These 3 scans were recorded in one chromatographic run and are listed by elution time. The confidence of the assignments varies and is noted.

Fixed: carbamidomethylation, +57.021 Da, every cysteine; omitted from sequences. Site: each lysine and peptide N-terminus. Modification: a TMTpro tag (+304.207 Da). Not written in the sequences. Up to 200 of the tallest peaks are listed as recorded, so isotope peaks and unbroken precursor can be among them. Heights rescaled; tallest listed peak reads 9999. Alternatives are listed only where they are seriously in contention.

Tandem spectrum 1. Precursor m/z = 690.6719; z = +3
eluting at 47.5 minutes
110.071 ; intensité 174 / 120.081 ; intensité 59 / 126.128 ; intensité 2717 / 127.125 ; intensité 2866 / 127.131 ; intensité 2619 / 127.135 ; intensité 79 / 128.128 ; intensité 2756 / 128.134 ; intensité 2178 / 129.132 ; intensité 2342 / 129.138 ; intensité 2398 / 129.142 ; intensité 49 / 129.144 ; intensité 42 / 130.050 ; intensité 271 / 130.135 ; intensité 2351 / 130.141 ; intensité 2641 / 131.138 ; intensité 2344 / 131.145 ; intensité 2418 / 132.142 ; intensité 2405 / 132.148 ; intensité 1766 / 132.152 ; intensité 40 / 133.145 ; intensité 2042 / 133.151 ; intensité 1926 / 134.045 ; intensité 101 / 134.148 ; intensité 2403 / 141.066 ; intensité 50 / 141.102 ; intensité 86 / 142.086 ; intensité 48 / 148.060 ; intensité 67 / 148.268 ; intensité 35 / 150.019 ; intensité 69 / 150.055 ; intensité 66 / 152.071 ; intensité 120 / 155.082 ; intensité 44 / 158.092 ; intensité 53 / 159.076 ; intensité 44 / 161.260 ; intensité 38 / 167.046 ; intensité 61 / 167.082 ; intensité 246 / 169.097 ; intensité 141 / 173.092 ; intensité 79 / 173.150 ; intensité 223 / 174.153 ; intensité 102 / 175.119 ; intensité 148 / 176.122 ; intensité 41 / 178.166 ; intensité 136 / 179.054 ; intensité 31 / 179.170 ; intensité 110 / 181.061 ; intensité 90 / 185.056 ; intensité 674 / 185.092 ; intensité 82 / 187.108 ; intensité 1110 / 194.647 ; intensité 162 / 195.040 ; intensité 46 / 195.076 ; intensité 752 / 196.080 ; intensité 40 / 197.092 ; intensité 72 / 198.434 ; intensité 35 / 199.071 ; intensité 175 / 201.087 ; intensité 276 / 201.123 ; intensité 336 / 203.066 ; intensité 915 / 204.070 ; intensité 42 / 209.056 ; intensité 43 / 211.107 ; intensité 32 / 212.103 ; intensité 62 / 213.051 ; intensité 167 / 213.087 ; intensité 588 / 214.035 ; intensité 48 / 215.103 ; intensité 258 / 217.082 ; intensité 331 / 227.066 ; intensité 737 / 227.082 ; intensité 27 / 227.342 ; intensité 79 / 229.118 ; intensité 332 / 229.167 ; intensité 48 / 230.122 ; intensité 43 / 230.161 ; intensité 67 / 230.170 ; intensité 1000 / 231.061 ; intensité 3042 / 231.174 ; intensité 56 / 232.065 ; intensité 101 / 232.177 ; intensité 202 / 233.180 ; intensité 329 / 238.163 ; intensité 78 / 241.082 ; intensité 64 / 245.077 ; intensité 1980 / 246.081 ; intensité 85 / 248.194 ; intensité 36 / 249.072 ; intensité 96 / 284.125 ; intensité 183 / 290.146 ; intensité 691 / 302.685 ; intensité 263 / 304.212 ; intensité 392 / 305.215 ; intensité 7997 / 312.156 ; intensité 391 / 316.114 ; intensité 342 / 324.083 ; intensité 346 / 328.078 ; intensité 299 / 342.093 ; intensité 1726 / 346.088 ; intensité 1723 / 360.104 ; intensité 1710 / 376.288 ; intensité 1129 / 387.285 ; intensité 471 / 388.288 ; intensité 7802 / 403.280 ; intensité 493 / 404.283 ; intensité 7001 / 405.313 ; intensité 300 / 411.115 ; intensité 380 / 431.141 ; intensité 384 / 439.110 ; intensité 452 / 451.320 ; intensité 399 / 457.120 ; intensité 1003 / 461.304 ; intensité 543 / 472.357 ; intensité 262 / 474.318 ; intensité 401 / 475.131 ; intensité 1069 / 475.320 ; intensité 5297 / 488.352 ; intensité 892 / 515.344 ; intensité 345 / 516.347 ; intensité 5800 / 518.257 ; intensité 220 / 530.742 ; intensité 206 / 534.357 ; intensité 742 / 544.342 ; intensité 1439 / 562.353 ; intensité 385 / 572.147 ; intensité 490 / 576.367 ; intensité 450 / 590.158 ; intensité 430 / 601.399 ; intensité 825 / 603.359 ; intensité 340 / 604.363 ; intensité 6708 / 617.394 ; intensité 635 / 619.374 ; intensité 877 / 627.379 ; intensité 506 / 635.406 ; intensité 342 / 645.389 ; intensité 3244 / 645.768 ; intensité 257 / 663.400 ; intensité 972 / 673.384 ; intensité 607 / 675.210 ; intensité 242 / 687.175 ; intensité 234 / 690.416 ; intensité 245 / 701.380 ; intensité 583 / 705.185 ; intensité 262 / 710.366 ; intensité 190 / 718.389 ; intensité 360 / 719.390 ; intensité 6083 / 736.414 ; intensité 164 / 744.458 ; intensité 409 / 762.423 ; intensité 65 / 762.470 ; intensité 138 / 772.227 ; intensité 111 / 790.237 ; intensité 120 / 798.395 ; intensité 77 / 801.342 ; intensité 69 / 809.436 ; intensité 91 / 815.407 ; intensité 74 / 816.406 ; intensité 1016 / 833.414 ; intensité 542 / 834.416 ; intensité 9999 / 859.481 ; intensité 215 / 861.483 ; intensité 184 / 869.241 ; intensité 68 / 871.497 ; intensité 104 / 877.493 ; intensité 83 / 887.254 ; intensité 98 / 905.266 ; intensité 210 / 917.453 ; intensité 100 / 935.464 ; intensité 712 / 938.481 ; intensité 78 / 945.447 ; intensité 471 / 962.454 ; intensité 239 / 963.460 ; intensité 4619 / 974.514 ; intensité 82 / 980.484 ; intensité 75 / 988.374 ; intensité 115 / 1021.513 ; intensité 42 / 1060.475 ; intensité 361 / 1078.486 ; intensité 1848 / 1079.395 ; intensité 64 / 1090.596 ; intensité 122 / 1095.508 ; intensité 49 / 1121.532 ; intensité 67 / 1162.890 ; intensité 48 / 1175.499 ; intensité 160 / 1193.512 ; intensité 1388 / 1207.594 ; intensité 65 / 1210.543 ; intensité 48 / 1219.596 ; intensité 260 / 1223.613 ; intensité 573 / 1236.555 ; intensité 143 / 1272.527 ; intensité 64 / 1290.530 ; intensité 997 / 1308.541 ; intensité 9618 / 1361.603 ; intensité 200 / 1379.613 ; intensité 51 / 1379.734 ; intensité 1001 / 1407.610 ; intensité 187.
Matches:
  VAEDDEDDDVET(-h2o)K, probability 0.80
  VAEDDEDDDVE(-h2o)TK, probability 0.10
These differ only in where the modification sits.
Fragment ions, taking the likeliest candidate: 451.320 is y1 +K | 534.357 is y2 +T(-h2o) | 663.400 is y3 +E | 762.470 is y4 +V | 877.493 is y5 +D | 404.283 is b1 +V | 475.320 is b2 +A | 604.363 is b3 +E | 719.390 is b4 +D | 834.416 is b5 +D | 963.460 is b6 +E | 1078.486 is b7 +D | 1193.512 is b8 +D | 1308.541 is b9 +D | 1407.610 is b10 +V | 516.347 is y2-H2O | 645.389 is y3-H2O | 744.458 is y4-H2O | 859.481 is y5-H2O | 974.514 is y6-H2O | 701.380 is b4-H2O | 816.406 is b5-H2O | 945.447 is b6-H2O | 1060.475 is b7-H2O | 1175.499 is b8-H2O | 1290.530 is b9-H2O | 376.288 is a1 | 576.367 is a3 | 935.464 is a6 | 1379.613 is a10 | 173.092 is internal AE-CO | 185.092 is internal ET(-h2o)-CO | 187.108 is internal DV-CO | 195.076 is internal ET(-h2o)-H2O | 201.087 is internal AE | 201.123 is internal VE-CO | 203.066 is internal DD-CO | 211.107 is internal VE-H2O | 213.087 is internal ET(-h2o) | 215.103 is internal DV | 217.082 is internal ED-CO | 227.066 is internal ED-H2O | 229.118 is internal VE | 231.061 is internal DD | 245.077 is internal ED | 312.156 is internal VET(-h2o) | 316.114 is internal AED | 342.093 is internal EDD-H2O | 346.088 is internal DDD | 360.104 is internal EDD | 431.141 is internal AEDD | 475.131 is internal DDED | 305.215 is intact tag | 126.128 is reporter ion | 127.125 is reporter ion | 127.131 is reporter ion | 127.135 is reporter ion | 128.128 is reporter ion | 128.134 is reporter ion | 129.132 is reporter ion | 129.138 is reporter ion | 129.142 is reporter ion | 129.144 is reporter ion | 130.135 is reporter ion | 130.141 is reporter ion | 131.138 is reporter ion | 131.145 is reporter ion | 132.142 is reporter ion | 132.148 is reporter ion | 132.152 is reporter ion | 133.145 is reporter ion | 133.151 is reporter ion | 134.148 is reporter ion | 196.080 is internal ET(-h2o)-H2O iso1 | 204.070 is internal DD-CO iso1 | 230.122 is internal VE iso1 | 232.065 is internal DD iso1 | 246.081 is internal ED iso1

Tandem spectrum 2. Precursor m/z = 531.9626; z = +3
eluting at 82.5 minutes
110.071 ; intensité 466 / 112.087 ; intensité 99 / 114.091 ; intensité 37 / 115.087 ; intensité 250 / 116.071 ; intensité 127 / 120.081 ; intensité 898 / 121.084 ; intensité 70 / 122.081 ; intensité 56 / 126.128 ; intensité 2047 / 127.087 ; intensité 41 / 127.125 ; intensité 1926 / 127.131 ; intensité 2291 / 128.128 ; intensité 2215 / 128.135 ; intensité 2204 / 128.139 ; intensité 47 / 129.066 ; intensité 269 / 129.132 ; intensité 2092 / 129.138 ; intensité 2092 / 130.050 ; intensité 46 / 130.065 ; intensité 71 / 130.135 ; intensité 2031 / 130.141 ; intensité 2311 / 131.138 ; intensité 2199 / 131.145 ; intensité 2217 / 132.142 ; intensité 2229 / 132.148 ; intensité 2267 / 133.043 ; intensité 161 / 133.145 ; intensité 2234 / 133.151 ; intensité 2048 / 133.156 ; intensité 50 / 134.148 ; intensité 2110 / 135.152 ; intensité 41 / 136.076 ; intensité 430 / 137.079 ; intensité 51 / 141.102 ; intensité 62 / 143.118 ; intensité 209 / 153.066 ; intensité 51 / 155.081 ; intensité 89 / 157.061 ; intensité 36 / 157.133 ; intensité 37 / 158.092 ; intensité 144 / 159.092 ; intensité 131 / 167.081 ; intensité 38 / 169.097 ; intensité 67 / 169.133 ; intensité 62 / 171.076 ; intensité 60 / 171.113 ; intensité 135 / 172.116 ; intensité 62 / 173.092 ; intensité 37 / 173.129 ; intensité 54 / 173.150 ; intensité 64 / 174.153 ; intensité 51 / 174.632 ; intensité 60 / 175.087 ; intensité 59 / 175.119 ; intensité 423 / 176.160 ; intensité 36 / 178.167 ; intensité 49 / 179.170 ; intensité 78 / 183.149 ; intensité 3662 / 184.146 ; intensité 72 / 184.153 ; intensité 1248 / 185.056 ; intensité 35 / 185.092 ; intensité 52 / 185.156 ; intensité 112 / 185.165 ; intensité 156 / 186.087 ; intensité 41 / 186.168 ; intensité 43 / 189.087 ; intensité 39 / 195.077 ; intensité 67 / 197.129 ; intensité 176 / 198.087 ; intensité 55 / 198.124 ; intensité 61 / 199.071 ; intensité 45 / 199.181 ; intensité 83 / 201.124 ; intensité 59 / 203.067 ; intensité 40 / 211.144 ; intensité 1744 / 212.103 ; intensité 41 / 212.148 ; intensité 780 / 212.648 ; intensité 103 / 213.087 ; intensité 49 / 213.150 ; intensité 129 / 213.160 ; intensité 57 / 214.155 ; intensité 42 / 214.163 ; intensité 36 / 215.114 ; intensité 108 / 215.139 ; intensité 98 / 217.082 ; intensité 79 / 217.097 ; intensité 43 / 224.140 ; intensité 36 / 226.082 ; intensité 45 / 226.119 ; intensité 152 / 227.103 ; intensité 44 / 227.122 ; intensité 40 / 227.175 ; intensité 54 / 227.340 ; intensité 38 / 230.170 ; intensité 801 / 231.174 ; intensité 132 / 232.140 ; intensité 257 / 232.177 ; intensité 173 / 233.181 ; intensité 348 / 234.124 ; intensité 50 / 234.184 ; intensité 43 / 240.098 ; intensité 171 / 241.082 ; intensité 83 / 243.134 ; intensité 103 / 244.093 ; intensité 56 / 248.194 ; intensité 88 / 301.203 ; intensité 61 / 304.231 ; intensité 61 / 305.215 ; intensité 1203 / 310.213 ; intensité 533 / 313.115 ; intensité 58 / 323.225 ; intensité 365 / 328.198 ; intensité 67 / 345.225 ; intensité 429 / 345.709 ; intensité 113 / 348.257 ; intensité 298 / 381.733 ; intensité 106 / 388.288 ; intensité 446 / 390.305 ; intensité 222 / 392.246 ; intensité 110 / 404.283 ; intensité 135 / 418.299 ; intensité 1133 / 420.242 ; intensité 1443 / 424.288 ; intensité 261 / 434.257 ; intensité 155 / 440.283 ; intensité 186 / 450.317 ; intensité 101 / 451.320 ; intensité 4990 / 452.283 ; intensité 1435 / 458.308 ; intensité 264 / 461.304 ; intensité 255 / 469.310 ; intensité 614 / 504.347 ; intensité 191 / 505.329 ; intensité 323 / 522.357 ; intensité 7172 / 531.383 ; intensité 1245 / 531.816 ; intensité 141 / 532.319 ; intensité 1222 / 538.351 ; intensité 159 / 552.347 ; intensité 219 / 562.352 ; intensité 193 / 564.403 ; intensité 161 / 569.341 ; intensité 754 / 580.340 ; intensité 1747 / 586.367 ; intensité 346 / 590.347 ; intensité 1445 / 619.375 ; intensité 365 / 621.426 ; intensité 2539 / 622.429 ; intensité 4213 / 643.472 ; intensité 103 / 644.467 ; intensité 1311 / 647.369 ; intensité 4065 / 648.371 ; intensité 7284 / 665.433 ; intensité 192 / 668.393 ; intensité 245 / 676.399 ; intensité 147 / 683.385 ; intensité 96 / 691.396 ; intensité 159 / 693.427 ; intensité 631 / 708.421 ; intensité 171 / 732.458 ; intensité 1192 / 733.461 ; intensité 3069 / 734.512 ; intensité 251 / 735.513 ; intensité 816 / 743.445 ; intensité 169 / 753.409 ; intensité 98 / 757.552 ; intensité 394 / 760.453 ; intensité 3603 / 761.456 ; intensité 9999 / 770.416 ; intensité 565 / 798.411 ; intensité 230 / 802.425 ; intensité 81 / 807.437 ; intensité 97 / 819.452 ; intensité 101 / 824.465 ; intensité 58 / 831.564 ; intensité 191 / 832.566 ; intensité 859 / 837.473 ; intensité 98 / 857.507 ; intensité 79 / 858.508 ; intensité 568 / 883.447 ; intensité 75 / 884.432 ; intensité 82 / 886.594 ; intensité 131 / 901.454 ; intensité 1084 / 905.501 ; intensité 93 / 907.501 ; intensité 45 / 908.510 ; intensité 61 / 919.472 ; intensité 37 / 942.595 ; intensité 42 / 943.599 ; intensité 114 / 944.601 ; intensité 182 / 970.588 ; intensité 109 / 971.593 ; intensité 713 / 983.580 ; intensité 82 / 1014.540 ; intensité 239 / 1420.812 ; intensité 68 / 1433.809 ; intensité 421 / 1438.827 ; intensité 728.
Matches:
  FQIMS(-h2o)DQIIGR, probability 0.25
  FQIMSD(-h2o)QIIGR, probability 0.15
These differ only in where the modification sits.
Fragment ions, taking the likeliest candidate: 175.119 is y1 +R | 232.140 is y2 +G | 345.225 is y3 +I | 458.308 is y4 +I | 586.367 is y5 +Q | 770.416 is y7 +S(-h2o)D | 901.454 is y8 +M | 1014.540 is y9 +I | 452.283 is b1 +F | 580.340 is b2 +Q | 693.427 is b3 +I | 824.465 is b4 +M | 158.092 is y1-NH3 | 215.114 is y2-NH3 | 328.198 is y3-NH3 | 569.341 is y5-NH3 | 683.385 is y6-H2O | 883.447 is y8-H2O | 884.432 is y8-NH3 | 676.399 is b3-NH3 | 807.437 is b4-NH3 | 424.288 is a1 | 552.347 is a2 | 665.433 is a3 | 112.087 is imm. R-NH3 | 120.081 is imm. F | 305.215 is intact tag | 126.128 is reporter ion | 127.125 is reporter ion | 127.131 is reporter ion | 128.128 is reporter ion | 128.135 is reporter ion | 128.139 is reporter ion | 129.132 is reporter ion | 129.138 is reporter ion | 130.135 is reporter ion | 130.141 is reporter ion | 131.138 is reporter ion | 131.145 is reporter ion | 132.142 is reporter ion | 132.148 is reporter ion | 133.145 is reporter ion | 133.151 is reporter ion | 133.156 is reporter ion | 134.148 is reporter ion | 135.152 is reporter ion | 121.084 is imm. F iso1

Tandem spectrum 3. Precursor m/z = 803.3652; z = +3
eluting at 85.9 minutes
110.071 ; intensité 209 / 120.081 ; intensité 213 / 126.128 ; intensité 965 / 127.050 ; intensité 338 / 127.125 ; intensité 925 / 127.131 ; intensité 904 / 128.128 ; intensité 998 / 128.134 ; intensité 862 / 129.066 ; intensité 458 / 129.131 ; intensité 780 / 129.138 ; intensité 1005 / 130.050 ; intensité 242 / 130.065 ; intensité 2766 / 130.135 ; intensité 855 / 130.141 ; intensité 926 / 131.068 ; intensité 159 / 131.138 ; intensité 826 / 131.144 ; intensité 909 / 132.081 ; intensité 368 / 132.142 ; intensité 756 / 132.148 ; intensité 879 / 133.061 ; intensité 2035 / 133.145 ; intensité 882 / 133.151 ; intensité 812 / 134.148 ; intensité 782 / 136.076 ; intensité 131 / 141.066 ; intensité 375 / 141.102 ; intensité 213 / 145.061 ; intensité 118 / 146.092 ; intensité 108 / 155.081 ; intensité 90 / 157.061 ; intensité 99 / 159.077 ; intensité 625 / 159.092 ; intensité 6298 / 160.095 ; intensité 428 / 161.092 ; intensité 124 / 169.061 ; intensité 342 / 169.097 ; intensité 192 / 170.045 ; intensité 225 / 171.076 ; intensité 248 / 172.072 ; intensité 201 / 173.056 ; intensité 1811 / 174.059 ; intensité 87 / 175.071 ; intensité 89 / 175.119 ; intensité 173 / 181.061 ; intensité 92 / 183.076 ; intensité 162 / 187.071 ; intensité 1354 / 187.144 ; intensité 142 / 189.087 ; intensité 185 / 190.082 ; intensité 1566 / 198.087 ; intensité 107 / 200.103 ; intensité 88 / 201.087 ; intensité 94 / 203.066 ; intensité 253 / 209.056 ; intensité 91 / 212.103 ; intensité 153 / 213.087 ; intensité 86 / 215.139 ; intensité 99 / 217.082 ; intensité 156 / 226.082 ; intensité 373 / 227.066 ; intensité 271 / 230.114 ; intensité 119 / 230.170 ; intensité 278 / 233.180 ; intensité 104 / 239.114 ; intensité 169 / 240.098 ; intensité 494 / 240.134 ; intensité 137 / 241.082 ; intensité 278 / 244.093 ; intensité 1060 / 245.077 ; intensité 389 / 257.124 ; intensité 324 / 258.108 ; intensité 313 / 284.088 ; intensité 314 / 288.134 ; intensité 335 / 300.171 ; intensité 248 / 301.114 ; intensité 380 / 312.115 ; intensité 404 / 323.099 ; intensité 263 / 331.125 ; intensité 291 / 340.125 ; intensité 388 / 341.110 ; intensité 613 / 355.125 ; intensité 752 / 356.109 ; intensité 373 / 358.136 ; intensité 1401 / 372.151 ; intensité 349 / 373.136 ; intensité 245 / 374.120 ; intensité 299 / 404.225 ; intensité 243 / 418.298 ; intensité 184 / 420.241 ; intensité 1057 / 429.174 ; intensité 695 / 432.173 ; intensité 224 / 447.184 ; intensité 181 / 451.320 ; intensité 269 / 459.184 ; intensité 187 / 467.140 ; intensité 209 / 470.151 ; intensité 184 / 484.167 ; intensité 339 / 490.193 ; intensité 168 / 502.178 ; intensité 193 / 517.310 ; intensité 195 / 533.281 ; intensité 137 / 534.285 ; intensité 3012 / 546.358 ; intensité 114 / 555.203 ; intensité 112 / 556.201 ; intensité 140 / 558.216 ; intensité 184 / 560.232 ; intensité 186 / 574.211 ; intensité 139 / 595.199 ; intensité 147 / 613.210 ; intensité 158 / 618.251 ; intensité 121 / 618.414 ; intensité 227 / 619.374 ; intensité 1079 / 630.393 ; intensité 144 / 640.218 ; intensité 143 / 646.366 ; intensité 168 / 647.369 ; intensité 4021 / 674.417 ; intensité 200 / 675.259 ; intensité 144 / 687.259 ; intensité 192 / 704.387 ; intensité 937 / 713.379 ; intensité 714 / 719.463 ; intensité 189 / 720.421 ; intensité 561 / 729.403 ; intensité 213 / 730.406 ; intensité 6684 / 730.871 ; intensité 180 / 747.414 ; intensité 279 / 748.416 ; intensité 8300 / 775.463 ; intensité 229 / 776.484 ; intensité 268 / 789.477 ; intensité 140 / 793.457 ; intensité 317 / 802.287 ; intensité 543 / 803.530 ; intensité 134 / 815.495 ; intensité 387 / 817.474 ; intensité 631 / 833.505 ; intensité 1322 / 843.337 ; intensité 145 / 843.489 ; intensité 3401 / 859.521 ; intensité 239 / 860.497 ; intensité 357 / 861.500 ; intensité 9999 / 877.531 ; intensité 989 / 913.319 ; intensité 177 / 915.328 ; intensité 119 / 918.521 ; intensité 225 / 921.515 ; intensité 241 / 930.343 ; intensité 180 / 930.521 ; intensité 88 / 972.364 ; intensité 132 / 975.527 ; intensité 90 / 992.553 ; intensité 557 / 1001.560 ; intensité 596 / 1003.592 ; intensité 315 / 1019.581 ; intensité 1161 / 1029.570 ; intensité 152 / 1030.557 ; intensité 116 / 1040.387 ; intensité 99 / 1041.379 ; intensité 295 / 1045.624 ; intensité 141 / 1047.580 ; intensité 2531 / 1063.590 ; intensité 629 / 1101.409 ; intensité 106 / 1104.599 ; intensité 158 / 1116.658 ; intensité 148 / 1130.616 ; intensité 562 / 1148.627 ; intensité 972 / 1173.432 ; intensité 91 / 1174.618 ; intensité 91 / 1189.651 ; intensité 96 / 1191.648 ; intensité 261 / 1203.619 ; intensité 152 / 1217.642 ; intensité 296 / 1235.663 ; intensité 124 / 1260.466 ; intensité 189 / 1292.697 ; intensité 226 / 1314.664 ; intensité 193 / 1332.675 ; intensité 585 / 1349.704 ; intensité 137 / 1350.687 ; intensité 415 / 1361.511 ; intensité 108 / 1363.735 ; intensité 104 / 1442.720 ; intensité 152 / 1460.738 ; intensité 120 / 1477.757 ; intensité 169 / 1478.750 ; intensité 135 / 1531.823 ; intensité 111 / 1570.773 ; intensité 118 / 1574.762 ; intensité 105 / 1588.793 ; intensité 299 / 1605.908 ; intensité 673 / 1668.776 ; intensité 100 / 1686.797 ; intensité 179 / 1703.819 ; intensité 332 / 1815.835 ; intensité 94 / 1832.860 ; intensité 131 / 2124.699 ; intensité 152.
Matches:
  DNLTLWTSDQQDEEAGE(-h2o)GN, probability 0.90
Fragment ions: 190.082 is y2 +GN | 301.114 is y3 +E(-h2o) | 358.136 is y4 +G | 429.174 is y5 +A | 558.216 is y6 +E | 687.259 is y7 +E | 930.343 is y9 +QD | 1173.432 is y11 +DQ | 1260.466 is y12 +S | 1361.511 is y13 +T | 420.241 is b1 +D | 534.285 is b2 +N | 647.369 is b3 +L | 748.416 is b4 +T | 861.500 is b5 +L | 1047.580 is b6 +W | 1148.627 is b7 +T | 1235.663 is b8 +S | 1350.687 is b9 +D | 172.072 is y2-H2O | 173.056 is y2-NH3 | 284.088 is y3-NH3 | 340.125 is y4-H2O | 341.110 is y4-NH3 | 913.319 is y9-NH3 | 1040.387 is y10-H2O | 1041.379 is y10-NH3 | 730.406 is b4-H2O | 843.489 is b5-H2O | 1029.570 is b6-H2O | 1030.557 is b6-NH3 | 1130.616 is b7-H2O | 1217.642 is b8-H2O | 1332.675 is b9-H2O | 1460.738 is b10-H2O | 1588.793 is b11-H2O | 1703.819 is b12-H2O | 1832.860 is b13-H2O | 619.374 is a3 | 720.421 is a4 | 833.505 is a5 | 1019.581 is a6 | 129.066 is internal AG | 141.066 is internal GE(-h2o)-CO | 161.092 is internal TS-CO | 169.061 is internal GE(-h2o) | 171.076 is internal TS-H2O | 175.071 is internal SD-CO | 183.076 is internal EA-H2O | 187.144 is internal LT-CO | 189.087 is internal TS | 201.087 is internal EA | 203.066 is internal SD | 215.139 is internal LT | 217.082 is internal DE-CO | 226.082 is internal GE(-h2o)G | 227.066 is internal DE-H2O | 240.098 is internal AGE(-h2o) | 244.093 is internal DQ | 245.077 is internal DE | 257.124 is internal QQ | 258.108 is internal EAG | 288.134 is internal WT | 300.171 is internal LW | 331.125 is internal SDQ | 355.125 is internal QDE-H2O | 356.109 is internal DEE-H2O | 372.151 is internal DQQ | 373.136 is internal QDE | 374.120 is internal DEE | 432.173 is internal TSDQ | 459.184 is internal SDQQ | 490.193 is internal WTSD | 502.178 is internal QDEE | 159.092 is imm. W | 126.128 is reporter ion | 127.125 is reporter ion | 127.131 is reporter ion | 128.128 is reporter ion | 128.134 is reporter ion | 129.131 is reporter ion | 129.138 is reporter ion | 130.135 is reporter ion | 130.141 is reporter ion | 131.138 is reporter ion | 131.144 is reporter ion | 132.142 is reporter ion | 132.148 is reporter ion | 133.145 is reporter ion | 133.151 is reporter ion | 134.148 is reporter ion | 160.095 is imm. W iso1 | 174.059 is y2-NH3 iso1

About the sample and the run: Source species: Rattus norvegicus. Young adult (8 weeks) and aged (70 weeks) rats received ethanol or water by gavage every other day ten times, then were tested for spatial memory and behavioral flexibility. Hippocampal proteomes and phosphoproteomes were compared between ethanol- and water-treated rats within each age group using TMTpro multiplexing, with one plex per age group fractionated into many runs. Sample details: material: hippocampus; time: young adult (8 weeks old at start); tmt mix: ethanol gavage and water gavage rats; fraction: 12. Digestion was done with trypsin. MS/MS acquired on Q Exactive HF.